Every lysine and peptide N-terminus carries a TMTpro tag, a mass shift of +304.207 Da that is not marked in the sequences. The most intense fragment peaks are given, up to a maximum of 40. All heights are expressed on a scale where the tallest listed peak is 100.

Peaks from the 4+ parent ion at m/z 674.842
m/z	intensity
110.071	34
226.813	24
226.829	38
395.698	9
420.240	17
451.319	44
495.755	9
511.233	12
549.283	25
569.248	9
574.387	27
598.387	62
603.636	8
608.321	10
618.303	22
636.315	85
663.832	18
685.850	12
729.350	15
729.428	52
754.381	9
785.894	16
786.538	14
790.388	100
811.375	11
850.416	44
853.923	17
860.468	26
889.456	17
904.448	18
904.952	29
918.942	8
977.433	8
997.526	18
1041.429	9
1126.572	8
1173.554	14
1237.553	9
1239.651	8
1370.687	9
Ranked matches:
* DESPGVTGAAHMLEHMMFK [high]
Elemental formula: C105[13C]14H188N26[15N]4O34S3
Cleavages seen: 15 of 18
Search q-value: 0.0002
Protein: Protease (Bd1077, Q6MNZ5)
Species: Bdellovibrio bacteriovorus
Peaks accounted for: 110.07 (immonium H); 420.24 (b1); 451.32 (y1); 511.23 (int HMLE); 549.28 (b2); 598.39 (y2); 608.32 (a3); 618.30 (b3-H2O); 636.32 (b3); 663.83 (b11++); 685.85 (y8++); 729.35 (b12++); 729.43 (y3); 754.38 (y9++); 785.89 (b13++); 790.39 (b5); 850.42 (b14++); 853.92 (y12++); 860.47 (y4); 889.46 (b6); 904.45 (y13++); 904.95 (y13++ isotope); 918.94 (b15++); 997.53 (y5); 1126.57 (y6); 1239.65 (y7); 1370.69 (y8)

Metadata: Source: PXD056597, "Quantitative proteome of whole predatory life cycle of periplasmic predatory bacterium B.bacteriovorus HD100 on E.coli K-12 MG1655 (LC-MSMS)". This one is from Bdellovibrio bacteriovorus HD100. The sample: strain: HD100 and K-12 MG1655; material: cell pellet; genotype: wild type; medium: Ca/HEPES buffer. Proteolysis was carried out with trypsin. The experiment used Orbitrap Fusion Lumos as its mass spectrometer.